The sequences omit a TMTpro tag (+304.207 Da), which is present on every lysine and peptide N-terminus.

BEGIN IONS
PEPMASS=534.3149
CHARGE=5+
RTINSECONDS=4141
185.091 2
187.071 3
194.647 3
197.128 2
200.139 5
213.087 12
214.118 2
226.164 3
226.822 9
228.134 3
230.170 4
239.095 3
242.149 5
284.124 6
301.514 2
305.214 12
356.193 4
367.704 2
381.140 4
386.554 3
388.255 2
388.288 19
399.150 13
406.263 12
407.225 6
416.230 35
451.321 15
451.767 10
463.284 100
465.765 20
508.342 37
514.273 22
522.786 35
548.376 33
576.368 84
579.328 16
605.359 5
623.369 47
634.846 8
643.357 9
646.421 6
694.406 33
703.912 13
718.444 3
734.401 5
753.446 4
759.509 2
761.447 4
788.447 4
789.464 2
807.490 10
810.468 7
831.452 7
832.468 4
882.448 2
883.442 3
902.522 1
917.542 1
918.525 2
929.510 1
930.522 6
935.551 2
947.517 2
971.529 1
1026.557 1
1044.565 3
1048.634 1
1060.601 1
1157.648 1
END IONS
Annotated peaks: 185.09 -> internal-PD-28; 187.07 -> internal-DA; 200.14 -> internal-NI-28; 213.09 -> internal-PD; 214.12 -> internal-VN; 226.16 -> y1^2; 228.13 -> internal-NI; 242.15 -> internal-IQ; 284.12 -> internal-PDA; 305.21 -> whole tag; 356.19 -> internal-NIQ; 399.15 -> internal-PDAD; 406.26 -> b1; 451.32 -> y1; 463.28 -> b2; 508.34 -> y2; 548.38 -> a3; 576.37 -> b3; 605.36 -> y3-18; 623.37 -> y3; 646.42 -> internal-KVN; 694.41 -> y4; 703.91 -> b8^2; 718.44 -> internal-ADKV; 734.40 -> internal-DADK; 753.45 -> b9^2; 759.51 -> internal-KVNI; 761.45 -> internal-DKVN; 788.45 -> b5; 807.49 -> y5; 810.47 -> b10^2; 831.45 -> internal-PDADK; 917.54 -> y6-18; 918.53 -> y6-17; 930.52 -> internal-PDADKV; 935.55 -> y6; 1048.63 -> y7
What it could be:
1. TGIPDADKVNIQIADGK: near certain
Mods: only the fixed ones | Formula: C99[13C]21H202N24[15N]6O36 | Monoisotopic mass: 2666.5425 Da | Precursor error: -1.6 ppm | Matched intensity: 69% | Backbone bonds with an ion: 13 of 16 | Order taken from the database: P4-D5, A6-K8

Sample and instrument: The digestion used trypsin. The mass spectrometer was Orbitrap Fusion Lumos.